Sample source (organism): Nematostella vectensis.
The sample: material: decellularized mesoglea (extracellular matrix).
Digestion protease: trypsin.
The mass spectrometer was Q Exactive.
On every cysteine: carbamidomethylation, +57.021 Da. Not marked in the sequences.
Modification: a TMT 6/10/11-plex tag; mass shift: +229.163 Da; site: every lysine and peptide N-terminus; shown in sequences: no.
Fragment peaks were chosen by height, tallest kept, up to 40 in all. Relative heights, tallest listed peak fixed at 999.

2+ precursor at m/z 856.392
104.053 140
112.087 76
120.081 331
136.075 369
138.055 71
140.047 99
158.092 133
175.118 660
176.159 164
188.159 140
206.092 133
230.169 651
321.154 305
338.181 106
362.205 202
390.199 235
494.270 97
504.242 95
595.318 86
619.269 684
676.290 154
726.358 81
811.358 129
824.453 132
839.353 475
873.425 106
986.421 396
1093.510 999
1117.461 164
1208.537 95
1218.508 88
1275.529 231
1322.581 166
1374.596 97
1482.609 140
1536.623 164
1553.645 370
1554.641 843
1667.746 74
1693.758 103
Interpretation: CNDGYFMTGVYR (99%)
Mods: only the fixed ones
Formula: C72[13C]4H111N18[15N]O22S2
Share of listed intensity explained: 75%
Bond coverage: 11 of 11
Precursor neutral mass: 1710.769 Da
Residues the ladder does not order: none
Interpreted peaks: {"y9": 1093.510, "b3": 619.269, "y1": 175.118, "cleaved tag": 230.169, "b5": 839.353, "b6": 986.421, "immonium Y": 136.075, "immonium F": 120.081, "y2-NH3": 321.154, "b1": 390.199, "b9": 1275.529, "a1": 362.205, "y11": 1322.581, "b7": 1117.461, "b4": 676.290, "immonium M": 104.053, "y1-NH3": 158.092, "a5": 811.358, "y7": 873.425, "y2": 338.181, "y4": 494.270, "b10": 1374.596, "y10": 1208.537, "b2": 504.242, "b8": 1218.508, "y5": 595.318, "y6": 726.358, "immonium R-NH3": 112.087}